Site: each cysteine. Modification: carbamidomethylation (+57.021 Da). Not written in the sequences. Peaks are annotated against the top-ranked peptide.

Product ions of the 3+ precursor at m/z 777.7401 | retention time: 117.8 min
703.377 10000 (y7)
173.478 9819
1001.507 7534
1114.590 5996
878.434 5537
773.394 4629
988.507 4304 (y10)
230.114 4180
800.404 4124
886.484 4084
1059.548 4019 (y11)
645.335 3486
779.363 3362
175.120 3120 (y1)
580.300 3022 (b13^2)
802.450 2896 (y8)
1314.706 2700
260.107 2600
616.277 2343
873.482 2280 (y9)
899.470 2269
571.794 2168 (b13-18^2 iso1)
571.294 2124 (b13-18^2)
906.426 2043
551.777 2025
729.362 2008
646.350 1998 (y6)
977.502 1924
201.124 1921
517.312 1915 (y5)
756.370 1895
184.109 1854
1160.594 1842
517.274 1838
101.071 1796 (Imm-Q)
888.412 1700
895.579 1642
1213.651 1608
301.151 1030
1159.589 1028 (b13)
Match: LGSAPAHAPGTQALADAVGEAAVTR
Confidence: 0.90
Formula: C99H163N31O34 | Precursor mass error: +0.3 ppm | Taxon: Nitratidesulfovibrio vulgaris | Precursor neutral mass: 2330.198 Da
Likely co-fragmented peptide: TQAFEDITITVIDLQQNIDR/3 at m/z 778.41, with 230.11 -> b2, 301.15 -> b3, 517.27 -> y4, 645.34 -> y5, 773.39 -> y6, 886.48 -> y7, 906.43 -> b8, 1001.51 -> y8, 1114.59 -> y9, 1314.71 -> y11

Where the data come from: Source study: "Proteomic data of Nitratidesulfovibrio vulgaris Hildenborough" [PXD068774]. Organism of origin: Nitratidesulfovibrio vulgaris str. Hildenborough. Sample conditions: strain: Hildenborough DSM 644; material: whole cell pellet; treatment: no sulfamethoxazole; dose: 0 µM; medium: hydrogen, acetate, sulfate; time: day 31, late stationary phase; extract: tryptic digest of crude extract. The digesting enzyme was trypsin. Mass spectrometer: Orbitrap Fusion. Fragmentation method: HCD.